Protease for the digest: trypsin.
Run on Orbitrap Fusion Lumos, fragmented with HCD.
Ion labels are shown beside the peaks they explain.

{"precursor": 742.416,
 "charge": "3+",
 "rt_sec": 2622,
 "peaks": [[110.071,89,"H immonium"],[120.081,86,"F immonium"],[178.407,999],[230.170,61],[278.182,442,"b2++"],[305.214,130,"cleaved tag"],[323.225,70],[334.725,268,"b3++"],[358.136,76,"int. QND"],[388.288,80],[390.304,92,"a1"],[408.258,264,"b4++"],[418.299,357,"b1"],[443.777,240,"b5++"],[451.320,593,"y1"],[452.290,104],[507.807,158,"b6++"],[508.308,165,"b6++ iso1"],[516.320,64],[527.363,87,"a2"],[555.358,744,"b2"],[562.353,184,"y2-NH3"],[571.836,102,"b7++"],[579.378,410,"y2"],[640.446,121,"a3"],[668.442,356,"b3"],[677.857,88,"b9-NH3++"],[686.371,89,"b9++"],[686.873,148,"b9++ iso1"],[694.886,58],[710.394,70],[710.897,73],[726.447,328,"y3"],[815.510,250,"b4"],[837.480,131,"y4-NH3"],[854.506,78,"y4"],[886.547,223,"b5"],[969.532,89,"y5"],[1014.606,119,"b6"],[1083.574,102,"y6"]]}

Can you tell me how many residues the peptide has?
The peptide is 13 residues long.

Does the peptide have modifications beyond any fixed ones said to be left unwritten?
Yes, it bears a TMTpro tag on the N-terminus and a TMTpro tag on K13.

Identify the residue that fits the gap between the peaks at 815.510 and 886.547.
Taking the difference yields 71.037, in agreement with alanine (A), residue mass 71.037.

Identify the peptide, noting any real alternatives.
[TMTpro]-IHIFAQQNDQFQK[TMTpro], 99%